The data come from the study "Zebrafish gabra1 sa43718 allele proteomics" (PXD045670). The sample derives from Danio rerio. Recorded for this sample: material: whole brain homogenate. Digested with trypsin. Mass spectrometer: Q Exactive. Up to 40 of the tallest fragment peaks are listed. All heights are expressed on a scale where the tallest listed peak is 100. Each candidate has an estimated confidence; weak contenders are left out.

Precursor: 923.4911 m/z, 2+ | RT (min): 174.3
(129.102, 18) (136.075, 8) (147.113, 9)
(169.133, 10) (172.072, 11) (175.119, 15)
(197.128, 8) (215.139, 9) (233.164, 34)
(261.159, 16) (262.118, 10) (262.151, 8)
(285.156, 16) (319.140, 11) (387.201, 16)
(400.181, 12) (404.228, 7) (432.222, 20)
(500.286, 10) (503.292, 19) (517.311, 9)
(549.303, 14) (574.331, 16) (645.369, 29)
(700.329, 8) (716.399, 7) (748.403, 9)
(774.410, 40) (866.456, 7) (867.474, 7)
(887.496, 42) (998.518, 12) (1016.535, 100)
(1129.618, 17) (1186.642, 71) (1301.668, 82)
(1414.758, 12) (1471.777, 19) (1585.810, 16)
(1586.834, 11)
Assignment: IFNGLDGIEIEAAGALSR
Confidence: 0.99
Also possible: nothing close
Elemental formula: C81H132N22O27
Bond coverage: 14 of 17
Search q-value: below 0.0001
Species: Danio rerio
Fragment annotation:
(129.102, 18)(n/a) (136.075, 8)(n/a) (147.113, 9)(n/a)
(169.133, 10)(n/a) (172.072, 11)(int NG) (175.119, 15)(y1)
(197.128, 8)(n/a) (215.139, 9)(n/a) (233.164, 34)(a2)
(261.159, 16)(b2) (262.118, 10)(int FN) (262.151, 8)(y2)
(285.156, 16)(int NGL) (319.140, 11)(int FNG) (387.201, 16)(n/a)
(400.181, 12)(int NGLD) (404.228, 7)(a4) (432.222, 20)(b4)
(500.286, 10)(n/a) (503.292, 19)(y5) (517.311, 9)(n/a)
(549.303, 14)(n/a) (574.331, 16)(y6) (645.369, 29)(y7)
(700.329, 8)(b7-NH3) (716.399, 7)(n/a) (748.403, 9)(n/a)
(774.410, 40)(y8) (866.456, 7)(n/a) (867.474, 7)(n/a)
(887.496, 42)(y9) (998.518, 12)(y10-H2O) (1016.535, 100)(y10)
(1129.618, 17)(y11) (1186.642, 71)(y12) (1301.668, 82)(y13)
(1414.758, 12)(y14) (1471.777, 19)(y15) (1585.810, 16)(y16)
(1586.834, 11)(n/a)